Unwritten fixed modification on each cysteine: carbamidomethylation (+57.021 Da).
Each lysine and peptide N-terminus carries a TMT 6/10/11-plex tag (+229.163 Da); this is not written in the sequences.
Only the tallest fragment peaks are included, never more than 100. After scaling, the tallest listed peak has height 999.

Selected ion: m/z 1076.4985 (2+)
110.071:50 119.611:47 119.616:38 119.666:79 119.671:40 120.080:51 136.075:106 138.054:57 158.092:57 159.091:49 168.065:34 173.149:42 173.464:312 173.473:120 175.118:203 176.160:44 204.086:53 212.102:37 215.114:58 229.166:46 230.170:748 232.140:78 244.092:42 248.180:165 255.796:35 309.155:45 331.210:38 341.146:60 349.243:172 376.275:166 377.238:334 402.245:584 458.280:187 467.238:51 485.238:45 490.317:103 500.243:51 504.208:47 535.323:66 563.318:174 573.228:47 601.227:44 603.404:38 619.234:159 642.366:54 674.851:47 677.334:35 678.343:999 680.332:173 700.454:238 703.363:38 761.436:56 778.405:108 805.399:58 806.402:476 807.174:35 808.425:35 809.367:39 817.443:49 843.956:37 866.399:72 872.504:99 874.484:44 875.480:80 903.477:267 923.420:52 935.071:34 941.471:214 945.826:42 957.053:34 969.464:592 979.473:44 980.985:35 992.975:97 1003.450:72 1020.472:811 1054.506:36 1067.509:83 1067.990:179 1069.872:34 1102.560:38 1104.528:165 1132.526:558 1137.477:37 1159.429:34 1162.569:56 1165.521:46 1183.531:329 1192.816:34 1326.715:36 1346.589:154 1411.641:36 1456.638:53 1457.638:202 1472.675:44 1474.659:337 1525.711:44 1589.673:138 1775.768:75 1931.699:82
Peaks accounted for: 175.118 is y1 +R, 232.140 is y2 +G, 331.210 is y3 +V, 402.245 is y4 +A, 680.332 is y6 +YD, 866.399 is y8 +GE, 923.420 is y9 +G, 1020.472 is y10 +P, 1183.531 is y11 +Y, 1346.589 is y12 +Y, 1474.659 is y13 +Q, 1589.673 is y14 +D, 1775.768 is y15 +W, 377.238 is b1 +F, 563.318 is b2 +W, 678.343 is b3 +D, 806.402 is b4 +Q, 969.464 is b5 +Y, 1132.526 is b6 +Y, 1472.675 is b10, 158.092 is y1-NH3, 215.114 is y2-NH3, 500.243 is y5-NH3, 1003.450 is y10-NH3, 1165.521 is y11-H2O, 1456.638 is y13-H2O, 1457.638 is y13-NH3, 349.243 is a1, 535.323 is a2, 778.405 is a4, 941.471 is a5, 1104.528 is a6, 1067.990 is parent-NH3^2+, 212.102 is PGG internal, 244.092 is DQ internal, 341.146 is PGGE internal, 504.208 is PGGEY internal, 619.234 is PGGEYD internal, 120.080 is imm. F, 136.075 is imm. Y, 159.091 is imm. W, 230.170 is whole tag
Best hit: FWDQYYPGGEYDAVGR
Probability correct: 99%
Formula: C98[13C]4H135N22[15N]O29
Precursor error: -3.5 ppm
Backbone bonds with an ion: 13 of 15
Protein: Putative microtubule binding protein (CTHT_0022150, G0S410)
Residues: 101-116
Species: Chaetomium thermophilum
Measured neutral mass: 2150.982 Da
Order not shown by the fragments: G9-E10, Y11-D12
Likely interfering peptide: LDPSFNPPNWPADSDGSSAGIGDPINK (3+), giving 376.275 is y1, 458.280 is b2, 490.317 is y2, 603.404 is y3, 642.366 is b4, 700.454 is y4, 872.504 is y6, 903.477 is b6

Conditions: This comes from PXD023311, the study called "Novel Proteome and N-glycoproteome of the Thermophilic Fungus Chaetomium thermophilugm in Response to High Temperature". Sampled organism(s): Thermochaetoides thermophila. Digestion: trypsin. Recorded with HCD fragmentation (instrument: Q Exactive Plus).